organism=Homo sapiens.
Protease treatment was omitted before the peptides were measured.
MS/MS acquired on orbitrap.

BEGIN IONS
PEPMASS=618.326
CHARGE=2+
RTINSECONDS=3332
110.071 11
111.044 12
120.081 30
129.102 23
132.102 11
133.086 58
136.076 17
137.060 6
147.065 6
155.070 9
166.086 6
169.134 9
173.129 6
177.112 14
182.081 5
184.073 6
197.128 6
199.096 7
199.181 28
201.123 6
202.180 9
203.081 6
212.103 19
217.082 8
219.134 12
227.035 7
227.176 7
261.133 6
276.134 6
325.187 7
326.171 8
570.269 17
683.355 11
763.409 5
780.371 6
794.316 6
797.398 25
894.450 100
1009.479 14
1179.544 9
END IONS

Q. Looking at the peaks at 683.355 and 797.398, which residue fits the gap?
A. Between the peaks lies a gap of 114.043, matching asparagine (N), for which the residue mass is 114.043.

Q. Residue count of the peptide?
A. The peptide is 10 residues long.

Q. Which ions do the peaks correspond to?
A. 570.269 [y4]; 683.355 [y5 +I]; 797.398 [y6 +N]; 894.450 [y7 +P]; 1009.479 [y8 +D]; 227.176 [b2 +LL]; 780.371 [y6-NH3]; 199.181 [a2]; 212.103 [internal PN]; 325.187 [internal PNI]; 326.171 [internal LDP]; 136.076 [imm(Y)]

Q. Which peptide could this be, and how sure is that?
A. LLDPNIYRTM
Chance of being right: 99%

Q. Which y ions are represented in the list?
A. y4, y5, y6, y7 and y8.

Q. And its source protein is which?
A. Zinc finger protein AEBP2 (AEBP2, Q6ZN18), residues 487 to 496.

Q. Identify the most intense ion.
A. Ion: y7. m/z: 894.450. Corresponds to the last 7 residues (PNIYRTM), charge 1+.